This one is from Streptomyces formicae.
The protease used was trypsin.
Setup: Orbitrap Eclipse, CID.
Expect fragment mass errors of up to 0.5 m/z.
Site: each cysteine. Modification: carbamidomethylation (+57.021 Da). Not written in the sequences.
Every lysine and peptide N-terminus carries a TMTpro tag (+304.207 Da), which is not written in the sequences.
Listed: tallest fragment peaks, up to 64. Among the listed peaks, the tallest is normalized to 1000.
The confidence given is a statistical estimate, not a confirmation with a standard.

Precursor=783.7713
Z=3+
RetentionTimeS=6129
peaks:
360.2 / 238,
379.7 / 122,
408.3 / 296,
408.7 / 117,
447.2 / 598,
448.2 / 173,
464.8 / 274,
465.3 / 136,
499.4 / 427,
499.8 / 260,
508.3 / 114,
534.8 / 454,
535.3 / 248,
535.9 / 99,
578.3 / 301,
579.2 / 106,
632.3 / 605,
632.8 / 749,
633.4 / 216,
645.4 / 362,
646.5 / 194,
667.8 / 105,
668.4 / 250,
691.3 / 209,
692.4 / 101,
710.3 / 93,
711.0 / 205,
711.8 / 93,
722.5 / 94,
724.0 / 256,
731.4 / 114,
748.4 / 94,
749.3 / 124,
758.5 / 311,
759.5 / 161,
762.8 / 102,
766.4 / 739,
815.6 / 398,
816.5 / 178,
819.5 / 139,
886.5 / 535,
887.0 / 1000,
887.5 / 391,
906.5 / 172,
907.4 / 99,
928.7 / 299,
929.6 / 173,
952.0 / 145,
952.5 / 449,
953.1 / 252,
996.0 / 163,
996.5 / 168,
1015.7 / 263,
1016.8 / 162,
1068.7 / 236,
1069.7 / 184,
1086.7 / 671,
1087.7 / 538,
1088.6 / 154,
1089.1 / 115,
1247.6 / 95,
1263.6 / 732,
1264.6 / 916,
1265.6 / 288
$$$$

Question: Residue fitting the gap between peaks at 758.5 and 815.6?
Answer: The separation is 57.1, consistent with glycine (G) at residue mass 57.0.

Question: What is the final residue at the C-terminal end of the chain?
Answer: R, arginine.

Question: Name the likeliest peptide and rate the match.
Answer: LAGVLGLSAPM[Oxidation]LSQLMSGQR (confidence 0.99)

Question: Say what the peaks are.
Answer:
360.2	y3
447.2	y4
578.3	y5
691.3	y6
819.5	y7
906.5	y8
1263.6	y11
632.3	y11^2
667.8	y12^2
645.4	b4
758.5	b5
815.6	b6
928.7	b7
1015.7	b8
1086.7	b9
722.5	b12^2
766.4	b13^2
887.0	b15^2
952.5	b16^2
1068.7	b9-18
448.2	y4 iso1
579.2	y5 iso1
646.5	b4 iso1
692.4	y6 iso1
759.5	b5 iso1
816.5	b6 iso1
907.4	y8 iso1
929.6	b7 iso1
1016.8	b8 iso1
1069.7	b9-18 iso1
1087.7	b9 iso1

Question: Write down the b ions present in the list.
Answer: b4, b5, b6, b7, b8, b9, b12, b13, b15 and b16.

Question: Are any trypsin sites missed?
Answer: None were missed.